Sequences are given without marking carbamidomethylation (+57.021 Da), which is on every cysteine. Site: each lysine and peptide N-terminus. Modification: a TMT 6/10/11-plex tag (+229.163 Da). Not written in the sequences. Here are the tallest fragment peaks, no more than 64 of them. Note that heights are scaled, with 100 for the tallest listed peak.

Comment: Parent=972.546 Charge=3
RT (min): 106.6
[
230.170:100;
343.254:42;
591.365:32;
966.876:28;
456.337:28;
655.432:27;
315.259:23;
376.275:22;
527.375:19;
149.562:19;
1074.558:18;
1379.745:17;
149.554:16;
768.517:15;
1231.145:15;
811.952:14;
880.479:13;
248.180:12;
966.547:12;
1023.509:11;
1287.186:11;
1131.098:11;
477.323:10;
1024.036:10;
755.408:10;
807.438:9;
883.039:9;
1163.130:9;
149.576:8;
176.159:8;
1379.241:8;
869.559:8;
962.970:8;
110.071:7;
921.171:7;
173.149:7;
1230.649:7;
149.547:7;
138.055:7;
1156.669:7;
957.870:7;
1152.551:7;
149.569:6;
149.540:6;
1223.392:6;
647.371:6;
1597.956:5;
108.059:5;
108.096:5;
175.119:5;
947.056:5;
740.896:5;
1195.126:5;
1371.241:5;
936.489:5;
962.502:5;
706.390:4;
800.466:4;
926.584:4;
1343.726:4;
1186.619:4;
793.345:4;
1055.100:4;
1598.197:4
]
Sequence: ILAQITGTEHLKESETDNTK (prob. 99%)
PTMs: only the fixed ones | Chemical formula: C118[13C]12H218N29[15N]3O42 | Theoretical neutral mass: 2914.6220 Da | Share of listed intensity explained: 73% | Bond coverage: 18 of 19 | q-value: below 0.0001 | Protein match: PDZ and LIM domain 5 (PDLIM5, A0A8D1KNL1) | Measured neutral mass: 2914.616 Da
Matched peaks:
110.07 → immonium H
230.17 → cleaved tag
315.26 → a1
343.25 → b1
376.28 → y1
456.34 → b2
477.32 → y2
527.38 → b3
591.37 → y3
647.37 → b10^2
655.43 → b4
706.39 → y4
755.41 → y9^2
768.52 → b5
807.44 → y5
811.95 → y10^2
869.56 → b6
880.48 → y11^2
926.58 → b7
936.49 → y6
947.06 → b13^2
966.55 → precursor-18^3
966.88 → precursor-17^3
1023.51 → y7
1024.04 → y14^2
1055.10 → b15^2
1074.56 → y15^2
1131.10 → y16^2
1152.55 → y8
1156.67 → b9
1163.13 → b17^2
1186.62 → y17-17^2
1195.13 → y17^2
1230.65 → y18^2
1231.15 → y18^2+i
1287.19 → y19^2

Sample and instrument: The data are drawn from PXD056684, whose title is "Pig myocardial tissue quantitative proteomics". The sample derives from Sus scrofa domesticus. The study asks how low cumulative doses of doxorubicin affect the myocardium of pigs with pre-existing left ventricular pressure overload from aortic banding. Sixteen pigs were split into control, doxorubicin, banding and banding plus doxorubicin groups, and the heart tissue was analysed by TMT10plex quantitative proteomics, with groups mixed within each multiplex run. Recorded for this sample: strain: Large White; material: myocardial tissue. Digested with trypsin. The mass spectrometer used was Orbitrap Fusion, with HCD as the fragmentation method.